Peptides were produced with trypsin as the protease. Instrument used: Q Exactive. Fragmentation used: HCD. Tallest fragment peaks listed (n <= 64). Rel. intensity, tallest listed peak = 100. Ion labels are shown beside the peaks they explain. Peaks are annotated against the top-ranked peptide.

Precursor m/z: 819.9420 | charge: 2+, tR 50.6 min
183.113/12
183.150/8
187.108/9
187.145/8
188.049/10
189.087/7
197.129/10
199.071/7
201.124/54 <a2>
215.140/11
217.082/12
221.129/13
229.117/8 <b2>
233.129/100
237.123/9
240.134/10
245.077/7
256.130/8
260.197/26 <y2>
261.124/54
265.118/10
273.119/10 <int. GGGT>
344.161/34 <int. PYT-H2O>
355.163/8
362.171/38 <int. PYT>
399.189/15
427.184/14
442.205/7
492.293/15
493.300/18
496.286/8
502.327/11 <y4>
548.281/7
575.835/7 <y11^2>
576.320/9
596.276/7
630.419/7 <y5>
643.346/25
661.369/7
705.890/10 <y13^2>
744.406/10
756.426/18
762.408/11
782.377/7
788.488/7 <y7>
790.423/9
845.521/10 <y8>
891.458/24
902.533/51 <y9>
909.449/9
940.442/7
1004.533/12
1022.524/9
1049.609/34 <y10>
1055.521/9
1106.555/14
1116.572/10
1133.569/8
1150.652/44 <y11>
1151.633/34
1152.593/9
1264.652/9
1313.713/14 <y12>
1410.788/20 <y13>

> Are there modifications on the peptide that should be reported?
Nope.

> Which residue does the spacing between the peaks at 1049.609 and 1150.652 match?
It works out to 101.043, which fits threonine (T) (residue mass 101.048).

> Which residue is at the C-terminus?
That is lysine (K).

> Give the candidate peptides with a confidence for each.
EVPYTFGGGTKLEIK
Certainty: confident, 99%

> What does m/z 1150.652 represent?
The ion observed at m/z 1150.652 is y11. It represents the last 11 residues (TFGGGTKLEIK), charge 1+.

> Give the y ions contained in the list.
y2, y4, y5, y7, y8, y9, y10, y11, y12 and y13.